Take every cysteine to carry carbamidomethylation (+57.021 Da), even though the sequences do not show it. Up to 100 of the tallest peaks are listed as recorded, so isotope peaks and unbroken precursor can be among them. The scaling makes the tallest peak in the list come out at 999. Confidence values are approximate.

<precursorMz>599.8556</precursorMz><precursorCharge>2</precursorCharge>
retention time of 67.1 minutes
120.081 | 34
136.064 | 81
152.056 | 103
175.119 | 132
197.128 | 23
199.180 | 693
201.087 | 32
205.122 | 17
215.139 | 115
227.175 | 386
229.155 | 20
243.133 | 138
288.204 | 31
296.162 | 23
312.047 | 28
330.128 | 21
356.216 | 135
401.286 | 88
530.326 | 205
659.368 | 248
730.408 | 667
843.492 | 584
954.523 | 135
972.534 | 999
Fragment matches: y1 +R at 175.12, y2 +L at 288.20, y3 +L at 401.29, y4 +E at 530.33, y5 +E at 659.37, y6 +A at 730.41, y7 +L at 843.49, y8 +E at 972.53, b2 +LL at 227.18, b3 +E at 356.22, y8-H2O at 954.52, a2 at 199.18, internal-AE at 201.09, internal-LE-CO at 215.14, internal-LE at 243.13, internal-AEE at 330.13
Candidate: LLELAEELLR (firm, 99%)
Mods: none; Share of listed intensity explained: 93%; Measured neutral mass: 1197.697 Da; Cleavage: one end was not made by the enzyme; Residues whose order the peaks leave open: none

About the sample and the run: Taxonomy: Homo sapiens. The digesting enzyme was trypsin. Mass spectrometer: Q Exactive Plus.